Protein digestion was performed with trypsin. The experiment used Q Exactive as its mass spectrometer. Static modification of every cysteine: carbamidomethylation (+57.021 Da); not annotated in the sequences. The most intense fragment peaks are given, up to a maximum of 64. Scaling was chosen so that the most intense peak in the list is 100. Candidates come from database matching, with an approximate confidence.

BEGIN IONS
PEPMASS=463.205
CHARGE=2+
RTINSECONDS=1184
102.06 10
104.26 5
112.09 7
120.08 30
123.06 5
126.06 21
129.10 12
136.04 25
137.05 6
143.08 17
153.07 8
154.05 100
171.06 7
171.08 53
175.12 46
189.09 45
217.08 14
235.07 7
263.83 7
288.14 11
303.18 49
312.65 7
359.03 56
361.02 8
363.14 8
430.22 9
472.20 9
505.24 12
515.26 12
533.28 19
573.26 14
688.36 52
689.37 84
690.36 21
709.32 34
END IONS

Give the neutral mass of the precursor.
A neutral mass of 924.395 Da follows from (m/z − 1.00728) × 2.

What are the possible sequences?
SEGFSDGAR (0.95)

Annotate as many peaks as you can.
y1 at 175.12; y3 at 303.18; y5 at 505.24; y7 at 709.32; b2 at 217.08; a2 at 189.09; imm E at 102.06; imm R-NH3 at 112.09; imm F at 120.08

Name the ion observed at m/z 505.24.
At m/z 505.24 the ion is y5, which denotes the last 5 residues (SDGAR), charge 1+.

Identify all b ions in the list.
b2.